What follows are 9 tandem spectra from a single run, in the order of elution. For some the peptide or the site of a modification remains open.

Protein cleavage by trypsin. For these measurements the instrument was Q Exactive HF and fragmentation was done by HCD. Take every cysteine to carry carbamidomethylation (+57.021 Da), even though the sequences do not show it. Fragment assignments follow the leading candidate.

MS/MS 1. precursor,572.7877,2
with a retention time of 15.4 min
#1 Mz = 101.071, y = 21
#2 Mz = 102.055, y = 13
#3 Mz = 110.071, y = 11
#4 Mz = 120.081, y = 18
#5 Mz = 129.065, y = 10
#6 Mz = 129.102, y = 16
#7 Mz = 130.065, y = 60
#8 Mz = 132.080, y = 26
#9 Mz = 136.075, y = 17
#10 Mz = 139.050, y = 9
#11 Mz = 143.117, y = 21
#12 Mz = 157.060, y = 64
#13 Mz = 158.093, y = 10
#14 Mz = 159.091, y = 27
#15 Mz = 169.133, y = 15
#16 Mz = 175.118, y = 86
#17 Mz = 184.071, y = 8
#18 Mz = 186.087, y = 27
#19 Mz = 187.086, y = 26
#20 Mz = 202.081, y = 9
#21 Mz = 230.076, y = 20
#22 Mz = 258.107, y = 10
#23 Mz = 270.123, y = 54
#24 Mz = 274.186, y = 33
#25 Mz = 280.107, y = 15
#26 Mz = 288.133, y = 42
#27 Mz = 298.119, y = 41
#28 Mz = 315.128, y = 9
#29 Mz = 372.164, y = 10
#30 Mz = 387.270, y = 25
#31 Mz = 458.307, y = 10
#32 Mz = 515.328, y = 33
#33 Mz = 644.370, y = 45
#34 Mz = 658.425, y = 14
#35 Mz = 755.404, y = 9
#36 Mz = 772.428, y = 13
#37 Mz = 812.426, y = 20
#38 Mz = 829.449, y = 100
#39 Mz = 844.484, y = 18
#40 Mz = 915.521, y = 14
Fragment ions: {"imm Q": 101.071, "a1": 102.055, "y1-NH3": 158.093, "imm W": 159.091, "y1": 175.118, "int(GQ)": 186.087, "int(QE)": 258.107, "y2": 274.186, "a2": 288.133, "b2-H2O": 298.119, "int(GQE)": 315.128, "int(WGQ)": 372.164, "y3": 387.270, "y4": 515.328, "y5": 644.370, "y6-NH3": 755.404, "y6": 772.428, "y7-NH3": 812.426, "y7": 829.449}
First choice: EWGQEQLVR
Est. probability: 0.99
Backbone bonds with an ion: 7 of 8

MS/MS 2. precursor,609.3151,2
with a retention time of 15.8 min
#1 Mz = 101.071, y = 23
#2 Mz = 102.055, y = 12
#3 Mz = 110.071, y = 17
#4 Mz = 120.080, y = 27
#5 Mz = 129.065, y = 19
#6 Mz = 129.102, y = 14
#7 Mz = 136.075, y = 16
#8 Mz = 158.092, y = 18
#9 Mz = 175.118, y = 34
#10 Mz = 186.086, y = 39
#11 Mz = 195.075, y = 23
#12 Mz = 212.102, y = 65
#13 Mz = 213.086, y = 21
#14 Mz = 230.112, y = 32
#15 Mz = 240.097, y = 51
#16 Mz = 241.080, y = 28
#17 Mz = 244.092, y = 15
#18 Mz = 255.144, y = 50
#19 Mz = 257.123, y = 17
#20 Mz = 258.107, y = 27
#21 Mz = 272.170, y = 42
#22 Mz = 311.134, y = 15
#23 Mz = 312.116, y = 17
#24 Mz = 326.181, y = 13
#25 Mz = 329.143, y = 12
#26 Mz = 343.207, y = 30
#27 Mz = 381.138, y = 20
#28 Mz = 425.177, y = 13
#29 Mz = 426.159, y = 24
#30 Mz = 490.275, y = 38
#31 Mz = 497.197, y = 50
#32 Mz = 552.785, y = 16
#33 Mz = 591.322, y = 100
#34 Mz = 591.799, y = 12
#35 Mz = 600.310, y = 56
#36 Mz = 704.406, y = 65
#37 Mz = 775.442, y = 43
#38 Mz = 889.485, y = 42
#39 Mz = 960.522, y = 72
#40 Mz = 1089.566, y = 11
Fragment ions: {"a1": 101.071, "imm E": 102.055, "imm F": 120.080, "y1-NH3": 158.092, "y1": 175.118, "int(AN)": 186.086, "a2": 230.112, "b2-H2O": 240.097, "b2-NH3": 241.080, "y2-NH3": 255.144, "int(ANA)": 257.123, "b2": 258.107, "y2": 272.170, "b3-H2O": 311.134, "b3-NH3": 312.116, "y3-NH3": 326.181, "b3": 329.143, "y3": 343.207, "b4-H2O": 425.177, "b4-NH3": 426.159, "y4": 490.275, "b5-NH3": 497.197, "y5": 591.322, "prec-H2O 2+": 600.310, "y6": 704.406, "y7": 775.442, "y8": 889.485, "y9": 960.522, "y10": 1089.566}
First choice: QEANALTFAPR
Est. probability: 0.99
Backbone bonds with an ion: 10 of 10

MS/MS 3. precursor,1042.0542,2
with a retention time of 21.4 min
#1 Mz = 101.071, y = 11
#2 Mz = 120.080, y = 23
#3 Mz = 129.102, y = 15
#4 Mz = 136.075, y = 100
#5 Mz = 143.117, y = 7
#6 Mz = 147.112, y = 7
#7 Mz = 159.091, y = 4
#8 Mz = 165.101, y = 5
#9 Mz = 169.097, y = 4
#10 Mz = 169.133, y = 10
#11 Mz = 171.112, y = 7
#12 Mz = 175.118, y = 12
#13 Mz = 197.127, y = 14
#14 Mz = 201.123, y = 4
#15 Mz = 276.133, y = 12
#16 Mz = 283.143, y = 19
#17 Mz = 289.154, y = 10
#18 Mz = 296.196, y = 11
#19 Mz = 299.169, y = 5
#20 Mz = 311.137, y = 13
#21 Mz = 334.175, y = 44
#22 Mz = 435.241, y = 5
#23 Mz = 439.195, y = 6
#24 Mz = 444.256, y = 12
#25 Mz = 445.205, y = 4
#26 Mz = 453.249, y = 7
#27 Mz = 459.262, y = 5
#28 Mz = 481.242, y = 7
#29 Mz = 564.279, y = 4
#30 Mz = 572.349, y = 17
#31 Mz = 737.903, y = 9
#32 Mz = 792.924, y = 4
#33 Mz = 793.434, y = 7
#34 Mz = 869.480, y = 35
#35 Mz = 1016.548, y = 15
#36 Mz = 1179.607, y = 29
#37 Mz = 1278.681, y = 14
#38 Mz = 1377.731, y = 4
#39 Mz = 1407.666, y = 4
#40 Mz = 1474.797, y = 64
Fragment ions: {"imm Q": 101.071, "imm F": 120.080, "imm Y": 136.075, "a2": 143.117, "int(PA)": 169.097, "int(PV-CO)": 169.133, "b2": 171.112, "y1": 175.118, "int(PV)": 197.127, "int(FQ)": 276.133, "int(YF-CO)": 283.143, "int(PVV)": 296.196, "int(YF)": 311.137, "b3": 334.175, "int(YFQ)": 439.195, "y4": 444.256, "int(FPAE)": 445.205, "a4": 453.249, "b4": 481.242, "y5": 572.349, "y13 2+": 737.903, "y14-H2O 2+": 792.924, "y8": 869.480, "y9": 1016.548, "y10": 1179.607, "y11": 1278.681, "y13": 1474.797}
First choice: GIYFQPVVYFPAEKPTAR
Est. probability: 0.50
Also possible: GLYFQPVVYFPAEKPTAR - 0.50

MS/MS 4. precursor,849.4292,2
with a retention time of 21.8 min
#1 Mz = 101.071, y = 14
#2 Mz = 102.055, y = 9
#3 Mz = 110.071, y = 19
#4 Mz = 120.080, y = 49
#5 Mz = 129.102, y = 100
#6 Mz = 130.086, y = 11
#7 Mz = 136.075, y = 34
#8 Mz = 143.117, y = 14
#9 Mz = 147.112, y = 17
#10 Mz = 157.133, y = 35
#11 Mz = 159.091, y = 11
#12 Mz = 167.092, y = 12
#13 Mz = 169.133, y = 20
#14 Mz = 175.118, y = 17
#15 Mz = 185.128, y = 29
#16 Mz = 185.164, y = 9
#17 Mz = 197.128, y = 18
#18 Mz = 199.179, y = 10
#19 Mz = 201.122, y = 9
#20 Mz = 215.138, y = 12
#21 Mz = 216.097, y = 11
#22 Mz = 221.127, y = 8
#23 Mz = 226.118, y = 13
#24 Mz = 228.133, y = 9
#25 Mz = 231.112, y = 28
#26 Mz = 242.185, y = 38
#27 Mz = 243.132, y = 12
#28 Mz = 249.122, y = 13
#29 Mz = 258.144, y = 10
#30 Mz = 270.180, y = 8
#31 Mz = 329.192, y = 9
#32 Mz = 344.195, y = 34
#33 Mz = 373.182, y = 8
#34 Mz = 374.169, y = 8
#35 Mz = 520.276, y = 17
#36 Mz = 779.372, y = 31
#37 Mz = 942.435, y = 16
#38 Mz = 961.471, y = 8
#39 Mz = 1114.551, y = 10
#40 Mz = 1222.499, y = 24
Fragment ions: {"imm Q": 101.071, "imm E": 102.055, "imm F": 120.080, "y1-H2O": 129.102, "y1-NH3": 130.086, "imm Y": 136.075, "y1": 147.112, "a2": 157.133, "b2": 185.128, "y2-H2O": 258.144, "y6": 779.372, "y7": 942.435}
First choice: ALIEESIYPQFMEK
Est. probability: 0.85
Backbone bonds with an ion: 4 of 13

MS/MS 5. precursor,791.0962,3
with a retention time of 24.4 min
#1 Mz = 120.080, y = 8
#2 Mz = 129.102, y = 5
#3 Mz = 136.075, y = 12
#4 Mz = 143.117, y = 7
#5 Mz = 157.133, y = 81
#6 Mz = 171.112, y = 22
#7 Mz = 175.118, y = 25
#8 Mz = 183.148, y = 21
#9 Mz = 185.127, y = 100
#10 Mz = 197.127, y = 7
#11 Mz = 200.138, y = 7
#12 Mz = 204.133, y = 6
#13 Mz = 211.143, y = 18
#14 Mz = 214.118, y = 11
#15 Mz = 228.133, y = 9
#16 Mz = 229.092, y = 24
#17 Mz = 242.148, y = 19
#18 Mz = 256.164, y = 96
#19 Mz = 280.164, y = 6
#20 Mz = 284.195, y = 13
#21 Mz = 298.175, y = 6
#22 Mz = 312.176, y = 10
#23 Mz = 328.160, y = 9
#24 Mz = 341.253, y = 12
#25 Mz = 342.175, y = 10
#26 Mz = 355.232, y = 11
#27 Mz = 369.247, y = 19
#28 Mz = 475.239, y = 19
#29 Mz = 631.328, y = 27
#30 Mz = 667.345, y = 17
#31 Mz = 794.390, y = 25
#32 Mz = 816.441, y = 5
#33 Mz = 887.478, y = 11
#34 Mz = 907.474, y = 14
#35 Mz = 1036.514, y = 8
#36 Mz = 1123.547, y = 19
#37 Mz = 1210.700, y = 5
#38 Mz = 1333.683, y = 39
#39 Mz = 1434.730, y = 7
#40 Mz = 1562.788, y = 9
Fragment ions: {"imm Y": 136.075, "int(LG-CO)": 143.117, "a2": 157.133, "int(LG)": 171.112, "y1": 175.118, "int(PL-CO)": 183.148, "b2": 185.127, "int(NL-CO)": 200.138, "int(PL)": 211.143, "int(VN)": 214.118, "int(NL)": 228.133, "int(NN)": 229.092, "int(LGA)": 242.148, "b3": 256.164, "int(PLS-H2O)": 280.164, "int(ALV)": 284.195, "int(PLS)": 298.175, "y2": 312.176, "int(VNN)": 328.160, "a4": 341.253, "int(NNL)": 342.175, "b4": 369.247, "y3": 475.239, "y5": 631.328, "y11 2+": 667.345, "y6": 794.390, "y7": 907.474, "y8": 1036.514, "y9": 1123.547, "y11": 1333.683, "y12": 1434.730, "y14": 1562.788}
First choice: AIALVNNLGATPLSELYGVYHR
Est. probability: 0.99
Backbone bonds with an ion: 14 of 21

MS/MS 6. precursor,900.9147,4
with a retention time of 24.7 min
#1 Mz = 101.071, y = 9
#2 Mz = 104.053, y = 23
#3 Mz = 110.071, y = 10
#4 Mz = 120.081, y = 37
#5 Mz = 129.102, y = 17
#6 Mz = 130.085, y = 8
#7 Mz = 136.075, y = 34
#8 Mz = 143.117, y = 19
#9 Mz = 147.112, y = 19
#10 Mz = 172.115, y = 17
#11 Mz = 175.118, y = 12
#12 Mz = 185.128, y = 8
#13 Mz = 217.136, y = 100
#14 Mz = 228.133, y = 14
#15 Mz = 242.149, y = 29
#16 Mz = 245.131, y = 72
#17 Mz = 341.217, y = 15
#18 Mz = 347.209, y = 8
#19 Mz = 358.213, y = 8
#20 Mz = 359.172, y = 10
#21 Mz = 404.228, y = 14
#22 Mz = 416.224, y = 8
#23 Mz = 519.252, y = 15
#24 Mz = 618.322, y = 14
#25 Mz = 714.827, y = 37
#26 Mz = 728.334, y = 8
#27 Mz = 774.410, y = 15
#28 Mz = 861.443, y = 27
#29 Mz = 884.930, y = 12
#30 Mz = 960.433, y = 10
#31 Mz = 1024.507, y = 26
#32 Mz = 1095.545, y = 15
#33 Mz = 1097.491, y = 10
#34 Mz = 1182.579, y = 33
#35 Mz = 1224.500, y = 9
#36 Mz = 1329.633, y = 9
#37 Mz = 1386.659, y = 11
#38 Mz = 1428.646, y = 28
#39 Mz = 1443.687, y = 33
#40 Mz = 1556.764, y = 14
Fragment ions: {"imm Q": 101.071, "imm M": 104.053, "imm H": 110.071, "imm F": 120.081, "imm Y": 136.075, "y1": 175.118, "int(GAL)": 242.149, "int(GALV)": 341.217, "y4": 416.224, "y13 2+": 714.827, "b7": 728.334, "y17 2+": 884.930, "y9": 960.433, "y10": 1097.491, "b11": 1224.500, "y13": 1428.646}
First choice: AFEHTAAYDSMIANYFGALVPAYHGETEQPSGR
Est. probability: 0.90
Backbone bonds with an ion: 8 of 32
Likely co-fragmented peptide: MIIGGFSAYSGVVDWAK/2 at m/z 900.95, with y1 147.112, b2 245.131, b3 358.213, y3 404.228, y4 519.252, y5 618.322, y7 774.410, y8 861.443, y9 1024.507, y10 1095.545, y11 1182.579, y13 1386.659, y14 1443.687, y15 1556.764

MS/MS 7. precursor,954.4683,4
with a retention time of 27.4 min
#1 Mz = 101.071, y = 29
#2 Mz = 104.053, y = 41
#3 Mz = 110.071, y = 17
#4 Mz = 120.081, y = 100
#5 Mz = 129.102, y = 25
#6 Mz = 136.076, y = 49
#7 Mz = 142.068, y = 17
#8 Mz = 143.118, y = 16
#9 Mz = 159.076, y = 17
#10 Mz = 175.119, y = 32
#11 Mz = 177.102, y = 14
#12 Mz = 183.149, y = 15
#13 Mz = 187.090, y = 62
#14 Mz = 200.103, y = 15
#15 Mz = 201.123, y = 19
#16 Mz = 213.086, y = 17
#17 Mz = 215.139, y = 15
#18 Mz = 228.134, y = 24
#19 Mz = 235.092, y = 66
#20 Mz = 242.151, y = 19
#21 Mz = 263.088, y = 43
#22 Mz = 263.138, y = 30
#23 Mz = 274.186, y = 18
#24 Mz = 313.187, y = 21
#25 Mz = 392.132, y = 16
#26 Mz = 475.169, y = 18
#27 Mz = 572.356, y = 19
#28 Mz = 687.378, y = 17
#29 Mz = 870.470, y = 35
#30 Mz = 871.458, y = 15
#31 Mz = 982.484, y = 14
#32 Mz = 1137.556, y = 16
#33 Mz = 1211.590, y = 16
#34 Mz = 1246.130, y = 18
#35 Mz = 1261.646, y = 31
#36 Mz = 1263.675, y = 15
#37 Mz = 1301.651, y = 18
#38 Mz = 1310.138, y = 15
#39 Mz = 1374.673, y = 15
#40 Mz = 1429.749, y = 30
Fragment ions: {"imm Q": 101.071, "imm M": 104.053, "imm H": 110.071, "imm F": 120.081, "imm Y": 136.076, "y1": 175.119, "int(QA)": 200.103, "int(TV)": 201.123, "a2": 235.092, "int(LQ)": 242.151, "b2": 263.088, "b3": 392.132, "b4-H2O": 475.169, "y6": 572.356, "y7": 687.378, "y23 2+": 1246.130, "y12": 1261.646, "y24-NH3 2+": 1301.651, "y14": 1429.749}
First choice: MMETVFSELQQAEQLFAHHQPAPYQSVDVLGAGR
Est. probability: 0.90
Backbone bonds with an ion: 8 of 33

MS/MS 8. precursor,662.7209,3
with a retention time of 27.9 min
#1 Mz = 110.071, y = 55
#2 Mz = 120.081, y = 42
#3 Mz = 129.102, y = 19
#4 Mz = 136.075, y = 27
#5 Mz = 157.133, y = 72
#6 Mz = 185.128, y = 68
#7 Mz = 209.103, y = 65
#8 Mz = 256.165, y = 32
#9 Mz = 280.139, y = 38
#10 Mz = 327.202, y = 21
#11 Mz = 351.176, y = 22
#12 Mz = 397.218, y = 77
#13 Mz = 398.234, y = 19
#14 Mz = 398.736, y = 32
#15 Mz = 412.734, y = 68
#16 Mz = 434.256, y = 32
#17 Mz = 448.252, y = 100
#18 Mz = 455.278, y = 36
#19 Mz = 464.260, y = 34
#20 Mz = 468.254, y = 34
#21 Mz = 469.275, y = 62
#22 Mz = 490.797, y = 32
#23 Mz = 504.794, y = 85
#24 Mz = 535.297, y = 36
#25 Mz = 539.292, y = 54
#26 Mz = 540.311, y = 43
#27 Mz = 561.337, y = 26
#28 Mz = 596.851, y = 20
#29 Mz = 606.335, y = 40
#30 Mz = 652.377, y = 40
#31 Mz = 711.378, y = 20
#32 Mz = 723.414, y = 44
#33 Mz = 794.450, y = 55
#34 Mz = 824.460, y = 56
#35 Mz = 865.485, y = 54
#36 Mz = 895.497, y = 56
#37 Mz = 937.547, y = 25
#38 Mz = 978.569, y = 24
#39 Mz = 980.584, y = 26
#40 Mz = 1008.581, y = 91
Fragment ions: {"imm H": 110.071, "int(LA-CO)": 157.133, "int(LA)": 185.128, "int(AH)": 209.103, "int(ALA)": 256.165, "int(AAH)": 280.139, "int(AIAA)": 327.202, "int(AAHA)": 351.176, "y4": 397.218, "b7 2+": 412.734, "y5": 468.254, "b8 2+": 469.275, "b9 2+": 504.794, "y6": 539.292, "b10 2+": 561.337, "b11 2+": 596.851, "y7": 652.377, "y8": 723.414, "y9": 794.450, "b7": 824.460, "y10": 865.485, "b8": 937.547, "y11": 978.569, "a9": 980.584, "b9": 1008.581}
First choice: RKPEELALAIAAAIAAHAGL
Est. probability: 0.98
Backbone bonds with an ion: 10 of 19

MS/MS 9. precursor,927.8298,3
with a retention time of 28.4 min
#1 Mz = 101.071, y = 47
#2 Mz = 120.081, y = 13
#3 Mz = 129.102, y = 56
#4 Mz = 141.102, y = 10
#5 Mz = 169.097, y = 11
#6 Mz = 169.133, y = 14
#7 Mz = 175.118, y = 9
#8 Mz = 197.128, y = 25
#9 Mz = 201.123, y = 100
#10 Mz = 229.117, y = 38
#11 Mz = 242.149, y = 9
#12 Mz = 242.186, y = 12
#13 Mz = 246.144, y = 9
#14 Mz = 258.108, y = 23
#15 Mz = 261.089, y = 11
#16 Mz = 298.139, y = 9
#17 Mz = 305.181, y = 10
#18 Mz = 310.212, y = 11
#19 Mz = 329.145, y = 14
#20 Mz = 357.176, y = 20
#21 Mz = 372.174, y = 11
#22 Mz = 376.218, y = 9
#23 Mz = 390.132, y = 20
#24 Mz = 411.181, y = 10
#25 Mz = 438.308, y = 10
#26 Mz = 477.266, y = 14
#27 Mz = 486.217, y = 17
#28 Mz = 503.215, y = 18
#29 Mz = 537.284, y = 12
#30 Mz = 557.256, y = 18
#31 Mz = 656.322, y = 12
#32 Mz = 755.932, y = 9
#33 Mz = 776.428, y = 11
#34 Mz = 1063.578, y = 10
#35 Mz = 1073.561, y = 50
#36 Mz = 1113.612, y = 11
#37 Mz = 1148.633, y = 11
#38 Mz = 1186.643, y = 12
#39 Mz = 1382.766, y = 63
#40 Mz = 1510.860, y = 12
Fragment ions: {"imm Q": 101.071, "y1-H2O": 129.102, "int(PA-CO)": 141.102, "int(PA)": 169.097, "int(PV-CO)": 169.133, "int(PV)": 197.128, "a2": 201.123, "b2": 229.117, "int(LQ)": 242.149, "int(IK)": 242.186, "int(QE)": 258.108, "int(ME)": 261.089, "int(PAE)": 298.139, "y3": 305.181, "int(PVL)": 310.212, "int(QEA)": 329.145, "b3": 357.176, "int(EEI)": 372.174, "y4": 376.218, "int(MEE)": 390.132, "int(IKPV)": 438.308, "y5": 477.266, "b4": 486.217, "int(MEEI)": 503.215, "y10 2+": 537.284, "b5": 557.256, "b6": 656.322, "y14 2+": 755.932, "y7": 776.428, "y19 2+": 1063.578, "y10": 1073.561, "y21 2+": 1148.633, "y11": 1186.643, "y13": 1382.766, "y14": 1510.860}
First choice: DLQEAVMEEIIKPVLPAEWLTAGTK
Est. probability: 0.99
Backbone bonds with an ion: 13 of 24